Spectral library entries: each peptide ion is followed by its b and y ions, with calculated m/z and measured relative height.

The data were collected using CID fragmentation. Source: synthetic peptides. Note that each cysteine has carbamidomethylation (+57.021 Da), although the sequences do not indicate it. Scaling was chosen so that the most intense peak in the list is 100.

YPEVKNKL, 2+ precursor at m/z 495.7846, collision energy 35
260.197	2	y2
261.123	10	b2
301.205	1	y5 2+
366.190	7	b6 2+
374.240	5	y3
390.166	9	b3
414.253	100	y7 2+
430.237	48	b7 2+
489.234	3	b4
502.335	5	y4
601.403	14	y5
617.329	4	b5
730.446	24	y6
731.372	8	b6
827.499	9	y7
859.467	4	b7

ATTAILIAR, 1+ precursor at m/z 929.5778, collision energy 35
274.140	3	b3
345.177	30	b4
359.240	12	y3
458.261	61	b5
472.324	22	y4
571.345	100	b6
585.408	15	y5
656.445	41	y6
684.429	26	b7
755.466	12	b8
757.493	18	y7
858.541	3	y8

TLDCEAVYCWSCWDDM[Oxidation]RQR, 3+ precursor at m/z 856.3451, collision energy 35
330.166	2	b3
511.727	1	y7 2+
591.743	2	y8 2+
619.239	3	b5
635.259	4	y9 2+
690.276	3	b6
721.341	1	y5
728.298	6	y10 2+
789.345	6	b7
808.314	14	y11 2+
836.368	2	y6
889.845	50	y12 2+
939.379	23	y13 2+
952.408	2	b8
974.898	30	y14 2+
1039.419	18	y15 2+
1112.439	1	b9
1119.435	25	y16 2+
1176.948	100	y17 2+